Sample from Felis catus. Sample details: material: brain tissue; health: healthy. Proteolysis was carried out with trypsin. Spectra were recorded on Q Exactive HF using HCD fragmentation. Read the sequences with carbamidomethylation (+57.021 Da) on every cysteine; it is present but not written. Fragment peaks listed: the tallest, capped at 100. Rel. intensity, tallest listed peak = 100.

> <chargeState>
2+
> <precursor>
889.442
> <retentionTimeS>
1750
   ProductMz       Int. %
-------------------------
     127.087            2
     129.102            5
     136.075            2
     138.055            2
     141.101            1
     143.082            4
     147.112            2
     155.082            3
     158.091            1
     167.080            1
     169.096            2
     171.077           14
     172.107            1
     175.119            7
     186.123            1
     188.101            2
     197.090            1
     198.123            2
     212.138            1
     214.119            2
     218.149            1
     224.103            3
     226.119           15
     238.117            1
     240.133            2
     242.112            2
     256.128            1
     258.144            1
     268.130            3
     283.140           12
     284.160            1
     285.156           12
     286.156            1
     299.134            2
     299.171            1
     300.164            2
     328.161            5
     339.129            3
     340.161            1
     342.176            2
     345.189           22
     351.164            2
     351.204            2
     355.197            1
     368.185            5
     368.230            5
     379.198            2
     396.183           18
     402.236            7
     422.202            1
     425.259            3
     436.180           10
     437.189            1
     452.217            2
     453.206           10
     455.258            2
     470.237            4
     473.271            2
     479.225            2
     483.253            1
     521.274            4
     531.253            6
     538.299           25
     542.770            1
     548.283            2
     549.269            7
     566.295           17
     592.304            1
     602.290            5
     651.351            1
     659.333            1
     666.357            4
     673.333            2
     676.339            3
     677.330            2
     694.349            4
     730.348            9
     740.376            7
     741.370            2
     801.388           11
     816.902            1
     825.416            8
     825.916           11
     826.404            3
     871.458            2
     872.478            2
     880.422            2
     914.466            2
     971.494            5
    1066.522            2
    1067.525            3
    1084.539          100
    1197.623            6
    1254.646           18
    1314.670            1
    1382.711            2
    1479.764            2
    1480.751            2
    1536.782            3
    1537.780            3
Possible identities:
#1 GAP[+15.9949]GPQGLP[+15.9949]GLAGAAGEP[+15.9949]GR 0.75
#2 none of these 0.25
Observed mass: 1776.869 Da
Ion assignments:
1084.54: y12
345.19: y3
1254.65: y14
396.18: b5
566.30: internal-P[+15.9949]GPQGL
226.12: internal-PQ
171.08: internal-P[+15.9949]G
283.14: internal-GPQ
801.39: y9
825.92: y18^2+ isotope
453.21: internal-P[+15.9949]GPQG
730.35: y8
825.42: y18^2+
740.38: y16^2+
175.12: y1
1197.62: y13
531.25: y5
328.16: y3-NH3
602.29: y6
971.49: y11
694.35: b8
143.08: internal-AA
666.36: a8
1537.78: y17 isotope
1067.53: y12-NH3
1536.78: y17
676.34: b8-H2O
268.13: internal-P[+15.9949]GP
224.10: b3-H2O
155.08: internal-GP
914.47: y10
242.11: b3
673.33: y7
127.09: internal-GP-CO
198.12: internal-PQ-CO
214.12: a3
1066.52: y12-H2O
299.13: b4
677.33: b8-NH3
1382.71: y15
1479.76: y16
483.25: internal-P[+15.9949]GLAGA
299.17: internal-QGL
158.09: y1-NH3
542.77: y12^2+
355.20: internal-P[+15.9949]GLA
340.16: internal-GPQG
284.16: internal-GLP[+15.9949]
816.90: y18-NH3^2+